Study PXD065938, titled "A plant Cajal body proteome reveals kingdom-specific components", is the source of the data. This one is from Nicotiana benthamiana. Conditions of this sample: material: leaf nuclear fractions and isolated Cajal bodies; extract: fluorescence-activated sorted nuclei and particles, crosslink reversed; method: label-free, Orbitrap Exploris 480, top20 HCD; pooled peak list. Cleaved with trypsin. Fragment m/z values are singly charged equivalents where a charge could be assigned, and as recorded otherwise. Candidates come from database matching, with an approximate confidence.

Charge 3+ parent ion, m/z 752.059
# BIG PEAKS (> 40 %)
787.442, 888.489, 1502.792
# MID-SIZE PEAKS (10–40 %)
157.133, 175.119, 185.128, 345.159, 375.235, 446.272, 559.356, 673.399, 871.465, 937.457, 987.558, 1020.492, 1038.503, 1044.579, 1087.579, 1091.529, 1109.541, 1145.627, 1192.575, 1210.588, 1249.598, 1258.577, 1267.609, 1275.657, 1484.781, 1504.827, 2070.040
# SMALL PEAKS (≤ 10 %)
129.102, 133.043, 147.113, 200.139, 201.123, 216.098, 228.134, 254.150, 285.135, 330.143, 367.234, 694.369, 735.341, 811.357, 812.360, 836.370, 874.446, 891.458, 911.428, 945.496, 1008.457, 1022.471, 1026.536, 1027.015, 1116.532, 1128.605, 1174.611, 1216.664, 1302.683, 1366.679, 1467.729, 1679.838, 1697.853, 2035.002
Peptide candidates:
* AIC(cam)IVHNETATGVTNNLATVR (confidence 0.99)
Modifications: carbamidomethylation on C3
Molecular formula: C94H160N30O32S
Theoretical neutral mass: 2253.1536 Da
Share of listed intensity explained: 69%
Precursor neutral mass: 2253.155 Da
Fragment ions:
  133.043 imm(C(cam))
  157.133 a2
  175.119 y1
  185.128 b2
  200.139 internal-NL-CO
  201.123 internal-VT
  216.098 internal-TN
  228.134 internal-NL
  330.143 internal-TNN
  345.159 b3
  375.235 y3
  446.272 y4
  559.356 y5
  673.399 y6
  694.369 b6
  787.442 y7
  871.465 y8-NH3
  888.489 y8
  937.457 b8
  987.558 y9
  1020.492 b9-H2O
  1027.015 y19-NH3 2+
  1038.503 b9
  1044.579 y10
  1091.529 b10-H2O
  1109.541 b10
  1128.605 y11-NH3
  1145.627 y11
  1192.575 b11-H2O
  1210.588 b11
  1216.664 y12
  1249.598 b12-H2O
  1267.609 b12
  1366.679 b13
  1467.729 b14
  1679.838 y16-H2O
  1697.853 y16
  2070.040 y19